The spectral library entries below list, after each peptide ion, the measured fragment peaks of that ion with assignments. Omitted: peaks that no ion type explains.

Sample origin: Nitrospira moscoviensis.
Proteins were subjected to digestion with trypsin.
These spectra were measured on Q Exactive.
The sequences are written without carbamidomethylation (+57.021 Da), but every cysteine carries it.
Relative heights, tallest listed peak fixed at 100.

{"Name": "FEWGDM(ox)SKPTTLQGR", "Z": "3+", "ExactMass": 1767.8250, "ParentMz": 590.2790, "mz": [159.091,175.118,232.140,249.122,277.117,320.091,359.131,360.195,386.719,450.766,473.281,567.799,574.328,621.824,653.828,675.379,714.866,746.859,755.403,772.429,900.526,987.554,1242.639], "intensity": [49,30,9,63,18,9,4,7,8,5,7,9,9,12,11,7,13,11,6,100,7,9,4], "ion": ["Imm-W","y1","y2","a2","b2","internal GDM(ox)","internal WGD","y3","y7++","y8++","y4","y10++","y5","y12-CH4SO++","y12++","y6","y13-CH4SO++","y13++","y7-NH3","y7","y8","y9","y12-CH4SO"]}
ID confidence: 99%

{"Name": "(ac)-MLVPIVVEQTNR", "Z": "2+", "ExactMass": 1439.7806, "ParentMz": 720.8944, "mz": [104.053,146.063,158.091,169.132,174.057,175.118,183.148,185.164,197.127,211.143,213.159,259.145,272.135,287.141,289.164,310.211,358.213,373.180,386.209,390.207,409.279,500.255,501.239,518.265,528.293,538.320,630.282,647.307,666.381,729.349,746.374,828.422,845.442,958.525,1037.568,1038.555,1055.578,1154.646], "intensity": [1,2,1,2,7,6,35,6,2,27,2,2,2,81,2,16,3,1,6,3,4,1,2,10,4,2,1,12,1,1,21,1,33,7,2,5,100,2], "ion": ["Imm-M","a1","y1-NH3","internal VP-CO","b1","y1","internal PI-CO","internal LV-CO","internal VP","internal PI","internal LV","a2","y2-NH3","b2","y2","internal LVP","a3","y3-NH3","b3","y3","internal VPIV","y4-H2O","y4-NH3","y4","y9++","internal PIVVE","y5-NH3","y5","internal PIVVEQ","y6-NH3","y6","y7-NH3","y7","y8","y9-H2O","y9-NH3","y9","y10"]}
ID confidence: 99%

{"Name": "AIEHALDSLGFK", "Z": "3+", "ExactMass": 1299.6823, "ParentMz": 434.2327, "mz": [110.071,120.080,129.102,130.086,147.112,157.133,173.128,177.101,181.108,185.127,201.122,203.065,205.096,209.102,229.116,239.113,249.097,258.144,267.107,276.169,294.179,320.134,322.185,338.143,351.201,373.169,380.191,423.233,437.212,451.227,464.285,485.258,494.264,522.262,549.778,550.280,551.315,648.329,666.341,750.370,779.425,819.391,850.462,987.518], "intensity": [64,36,49,28,44,100,9,10,6,15,3,3,3,15,2,5,47,3,43,3,21,18,4,16,45,4,7,5,4,14,10,6,27,11,4,5,20,3,17,4,20,3,32,3], "ion": ["Imm-H","Imm-F","y1-H2O","y1-NH3","y1","a2","internal SL-CO","internal GF-CO","internal HA-CO","b2","internal SL","internal DS","internal GF","internal HA","internal LD","internal EH-CO","internal EH-H2O","internal SLG","internal EH","y2-H2O","y2","internal EHA-H2O","internal HAL","internal EHA","y3","internal DSLG","internal IEH","a4","internal HALD","b4","y4","y9-H2O++","y9++","b5","y10-H2O++","y10-H2O++ 13C","y5","y6-H2O","y6","b7","y7","b8-H2O","y8","y9"]}
ID confidence: 99%

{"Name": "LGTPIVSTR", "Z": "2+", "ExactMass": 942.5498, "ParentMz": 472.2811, "mz": [70.066,72.081,74.060,86.097,112.086,153.101,158.092,159.076,171.112,175.118,183.148,211.143,254.149,336.704,346.174,363.196,378.222,406.731,462.264,575.346,672.399,813.444,830.463], "intensity": [21,3,9,100,4,4,3,7,8,19,12,8,3,9,2,6,8,5,25,11,19,3,3], "ion": ["Imm-P","Imm-V","Imm-T","Imm-L/I","Imm-R-NH3","b2-H2O","y1-NH3","internal GT","b2","y1","internal PI-CO","internal PI","b3-H2O","y6++","y3-NH3","y3","y7-H2O++","y8-H2O++","y4","y5","y6","y8-NH3","y8"]}
ID confidence: 99%